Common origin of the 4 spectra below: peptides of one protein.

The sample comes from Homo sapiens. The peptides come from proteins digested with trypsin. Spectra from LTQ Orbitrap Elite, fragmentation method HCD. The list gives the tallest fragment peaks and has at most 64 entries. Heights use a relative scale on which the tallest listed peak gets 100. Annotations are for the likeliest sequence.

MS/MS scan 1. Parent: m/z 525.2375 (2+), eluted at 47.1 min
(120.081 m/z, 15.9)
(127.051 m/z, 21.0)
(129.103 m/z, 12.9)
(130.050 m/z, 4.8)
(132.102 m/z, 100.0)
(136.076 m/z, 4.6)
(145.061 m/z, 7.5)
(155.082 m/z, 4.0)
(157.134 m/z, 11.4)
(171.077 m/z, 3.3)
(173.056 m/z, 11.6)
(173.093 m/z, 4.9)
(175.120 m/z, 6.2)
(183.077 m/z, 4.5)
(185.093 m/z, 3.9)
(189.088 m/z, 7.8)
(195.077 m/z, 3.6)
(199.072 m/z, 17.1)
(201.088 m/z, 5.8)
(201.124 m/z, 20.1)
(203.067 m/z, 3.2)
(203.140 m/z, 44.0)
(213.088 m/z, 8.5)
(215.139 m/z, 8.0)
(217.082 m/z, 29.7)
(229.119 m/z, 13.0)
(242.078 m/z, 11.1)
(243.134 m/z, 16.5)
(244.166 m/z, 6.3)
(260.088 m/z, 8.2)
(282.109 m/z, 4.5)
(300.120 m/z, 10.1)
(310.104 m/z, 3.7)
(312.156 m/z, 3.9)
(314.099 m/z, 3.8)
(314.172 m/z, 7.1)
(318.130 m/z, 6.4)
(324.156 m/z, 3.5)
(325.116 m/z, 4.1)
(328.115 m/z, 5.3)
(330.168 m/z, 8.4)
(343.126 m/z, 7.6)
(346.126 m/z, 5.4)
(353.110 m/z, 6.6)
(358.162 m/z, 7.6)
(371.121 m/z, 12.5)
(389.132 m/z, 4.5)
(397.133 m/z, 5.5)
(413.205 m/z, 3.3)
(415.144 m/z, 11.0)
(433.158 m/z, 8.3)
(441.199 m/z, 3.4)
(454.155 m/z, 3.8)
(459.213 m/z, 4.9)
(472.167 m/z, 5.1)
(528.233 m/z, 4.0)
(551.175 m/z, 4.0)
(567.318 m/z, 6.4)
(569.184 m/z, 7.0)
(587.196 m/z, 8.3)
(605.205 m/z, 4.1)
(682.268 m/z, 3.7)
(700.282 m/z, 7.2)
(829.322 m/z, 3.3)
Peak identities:
132.102,y1
145.061,a2
173.056,b2
203.140,y2
242.078,b3-H2O
260.088,b3
300.120,int. SET-H2O
312.156,int. TDL-H2O
314.172,y3-H2O
318.130,int. SET
328.115,int. ETD-H2O
330.168,int. TDL
346.126,int. ETD
358.162,int. DLE
371.121,b4-H2O
389.132,b4
433.158,int. DSET
459.213,int. ETDL
472.167,b5-H2O
587.196,b6-H2O
605.205,b6
700.282,b7-H2O
829.322,b8-H2O
Proposed peptides:
- GDSETDLEAL [0.99]

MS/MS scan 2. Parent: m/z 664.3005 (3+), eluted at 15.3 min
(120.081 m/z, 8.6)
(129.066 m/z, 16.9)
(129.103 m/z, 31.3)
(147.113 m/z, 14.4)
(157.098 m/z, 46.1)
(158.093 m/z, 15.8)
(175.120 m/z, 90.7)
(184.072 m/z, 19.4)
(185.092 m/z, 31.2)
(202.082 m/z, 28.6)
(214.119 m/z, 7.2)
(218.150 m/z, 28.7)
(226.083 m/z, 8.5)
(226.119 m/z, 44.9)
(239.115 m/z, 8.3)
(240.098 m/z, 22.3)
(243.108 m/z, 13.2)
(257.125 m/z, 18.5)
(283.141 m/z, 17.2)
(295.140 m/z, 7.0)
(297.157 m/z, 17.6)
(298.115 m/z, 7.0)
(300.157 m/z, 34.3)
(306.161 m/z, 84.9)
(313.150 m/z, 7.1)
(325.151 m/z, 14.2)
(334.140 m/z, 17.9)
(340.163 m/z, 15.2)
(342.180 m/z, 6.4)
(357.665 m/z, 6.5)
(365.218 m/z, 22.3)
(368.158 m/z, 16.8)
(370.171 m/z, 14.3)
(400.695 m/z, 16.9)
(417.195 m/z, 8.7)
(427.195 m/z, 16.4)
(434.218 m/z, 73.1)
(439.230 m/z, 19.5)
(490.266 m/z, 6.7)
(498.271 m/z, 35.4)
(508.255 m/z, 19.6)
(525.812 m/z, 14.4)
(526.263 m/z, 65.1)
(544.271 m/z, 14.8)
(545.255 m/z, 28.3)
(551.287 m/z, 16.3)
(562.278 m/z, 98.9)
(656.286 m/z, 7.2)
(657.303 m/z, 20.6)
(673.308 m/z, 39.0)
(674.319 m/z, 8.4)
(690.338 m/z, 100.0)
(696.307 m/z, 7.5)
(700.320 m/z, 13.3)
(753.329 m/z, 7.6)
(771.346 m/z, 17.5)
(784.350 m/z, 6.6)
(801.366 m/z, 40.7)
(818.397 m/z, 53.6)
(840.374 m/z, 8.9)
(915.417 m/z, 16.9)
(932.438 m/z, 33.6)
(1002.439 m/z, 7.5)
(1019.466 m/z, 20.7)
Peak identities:
157.098,a2
158.093,y1-NH3
175.120,y1
184.072,int. SN-H2O
185.092,b2
202.082,int. SN
214.119,int. GGV
226.119,int. PQ
243.108,int. NQ
257.125,int. QQ
283.141,int. PQG
295.140,b3-H2O
306.161,y2
313.150,b3
340.163,int. PQGG
342.180,a4
370.171,b4
417.195,y3-NH3
427.195,b5
434.218,y3
439.230,int. PQGGV
498.271,a6
508.255,b6-H2O
526.263,b6
544.271,y4-H2O
545.255,y4-NH3
562.278,y4
657.303,b7
673.308,y5-NH3
690.338,y5
696.307,b8-H2O
753.329,b9-H2O
771.346,b9
801.366,y6-NH3
818.397,y6
840.374,b10-H2O
915.417,y7-NH3
932.438,y7
1002.439,y8-NH3
1019.466,y8
Proposed peptides:
- SPQGGVMGGSNSNQQQQMR [0.99]

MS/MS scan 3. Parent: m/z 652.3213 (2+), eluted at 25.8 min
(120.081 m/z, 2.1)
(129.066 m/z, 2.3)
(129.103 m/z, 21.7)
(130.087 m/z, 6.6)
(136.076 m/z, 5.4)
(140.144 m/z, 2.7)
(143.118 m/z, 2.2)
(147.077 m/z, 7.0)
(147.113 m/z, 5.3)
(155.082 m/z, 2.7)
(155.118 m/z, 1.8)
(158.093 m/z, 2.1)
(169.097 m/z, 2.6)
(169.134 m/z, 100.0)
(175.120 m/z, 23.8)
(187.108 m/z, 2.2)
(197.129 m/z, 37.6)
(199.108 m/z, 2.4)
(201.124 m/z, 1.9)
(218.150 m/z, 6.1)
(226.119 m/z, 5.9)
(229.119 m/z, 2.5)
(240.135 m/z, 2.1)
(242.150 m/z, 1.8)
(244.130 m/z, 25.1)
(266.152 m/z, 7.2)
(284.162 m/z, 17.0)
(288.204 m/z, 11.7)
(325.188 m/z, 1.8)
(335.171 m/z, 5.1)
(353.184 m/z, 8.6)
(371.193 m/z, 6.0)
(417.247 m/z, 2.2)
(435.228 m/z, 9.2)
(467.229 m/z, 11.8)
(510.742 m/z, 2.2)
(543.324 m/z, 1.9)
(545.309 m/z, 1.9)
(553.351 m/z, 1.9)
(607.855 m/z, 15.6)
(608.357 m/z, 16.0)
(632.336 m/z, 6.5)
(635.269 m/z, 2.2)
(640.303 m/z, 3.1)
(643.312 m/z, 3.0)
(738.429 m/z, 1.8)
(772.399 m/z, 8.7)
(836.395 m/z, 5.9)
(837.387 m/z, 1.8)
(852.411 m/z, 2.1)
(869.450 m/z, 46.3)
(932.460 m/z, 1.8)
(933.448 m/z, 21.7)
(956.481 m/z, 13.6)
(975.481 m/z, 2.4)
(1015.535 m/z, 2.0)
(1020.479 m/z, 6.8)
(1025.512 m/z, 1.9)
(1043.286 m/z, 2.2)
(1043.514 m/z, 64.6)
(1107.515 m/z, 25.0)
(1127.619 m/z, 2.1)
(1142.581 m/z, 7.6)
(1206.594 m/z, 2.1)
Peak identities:
155.082,int. PG
158.093,y1-NH3
169.097,int. VS-H2O
169.134,a2
175.120,y1
187.108,int. VS
197.129,b2
266.152,b3-H2O
284.162,b3
288.204,y2
353.184,b4-H2O
371.193,b4
417.247,y3
435.228,y8-CH4SO++
467.229,y8++
510.742,y9++
545.309,y4
632.336,y5
643.312,p-H2O++
772.399,y7-CH4SO
836.395,y7
869.450,y8-CH4SO
933.448,y8
956.481,y9-CH4SO
1020.479,y9
1043.514,y10-CH4SO
1107.515,y10
1142.581,y11-CH4SO
Proposed peptides:
- PVSSPGM[+15.9949]SQELR [0.99]

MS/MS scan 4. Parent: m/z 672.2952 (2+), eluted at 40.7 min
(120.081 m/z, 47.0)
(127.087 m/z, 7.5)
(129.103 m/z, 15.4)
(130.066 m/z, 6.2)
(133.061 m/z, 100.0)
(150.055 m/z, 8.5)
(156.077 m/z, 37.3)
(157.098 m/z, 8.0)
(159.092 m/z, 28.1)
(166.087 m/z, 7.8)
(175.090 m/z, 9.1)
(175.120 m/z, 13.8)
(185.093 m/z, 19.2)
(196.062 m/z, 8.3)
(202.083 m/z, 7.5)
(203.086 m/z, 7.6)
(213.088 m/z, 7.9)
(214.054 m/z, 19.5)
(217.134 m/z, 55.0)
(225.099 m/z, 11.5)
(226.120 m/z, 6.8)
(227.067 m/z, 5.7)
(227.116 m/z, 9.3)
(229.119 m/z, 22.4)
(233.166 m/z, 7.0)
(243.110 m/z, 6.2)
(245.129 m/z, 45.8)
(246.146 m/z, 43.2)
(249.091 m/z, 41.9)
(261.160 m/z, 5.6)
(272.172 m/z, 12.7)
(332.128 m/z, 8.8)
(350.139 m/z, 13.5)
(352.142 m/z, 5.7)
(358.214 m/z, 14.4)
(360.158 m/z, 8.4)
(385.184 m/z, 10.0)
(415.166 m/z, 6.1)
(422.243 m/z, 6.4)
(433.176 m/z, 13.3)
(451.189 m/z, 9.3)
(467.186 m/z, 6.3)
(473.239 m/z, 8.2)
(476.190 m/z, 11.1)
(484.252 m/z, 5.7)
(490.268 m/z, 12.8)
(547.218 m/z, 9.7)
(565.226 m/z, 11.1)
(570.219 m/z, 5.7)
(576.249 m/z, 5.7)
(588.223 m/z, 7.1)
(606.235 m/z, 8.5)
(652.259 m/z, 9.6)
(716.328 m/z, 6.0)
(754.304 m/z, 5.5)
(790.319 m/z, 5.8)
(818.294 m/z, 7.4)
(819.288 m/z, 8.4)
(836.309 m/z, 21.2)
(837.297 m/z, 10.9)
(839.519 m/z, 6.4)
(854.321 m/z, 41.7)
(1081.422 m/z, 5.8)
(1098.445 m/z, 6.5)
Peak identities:
120.081,F immonium
133.061,y1
185.093,b2-CH4SO
202.083,int. NS
213.088,int. DP
217.134,int. PF-CO
229.119,y2-NH3
233.166,int. FL-CO
245.129,int. PF
246.146,y2
249.091,b2
261.160,int. FL
332.128,b3-H2O
350.139,b3
358.214,int. PFL
360.158,int. DPF
433.176,b4-H2O
451.189,b4
473.239,y4-NH3
490.268,y4
547.218,b5-H2O
565.226,b5
652.259,b6
790.319,b8-CH4SO
836.309,b8-H2O
837.297,b8-NH3
854.321,b8
1081.422,b10-NH3
1098.445,b10
Proposed peptides:
- TM[+15.9949]TTNSSDPFLN [0.99]

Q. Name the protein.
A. Transcriptional coactivator YAP1 (YAP1, P46937).

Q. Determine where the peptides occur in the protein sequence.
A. GDSETDLEAL (59-68), SPQGGVMGGSNSNQQQQMR (289-307), PVSSPGMSQELR (364-375), TMTTNSSDPFLN (376-387).

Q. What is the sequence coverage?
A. They account for 53 of the protein's 504 residues (11%).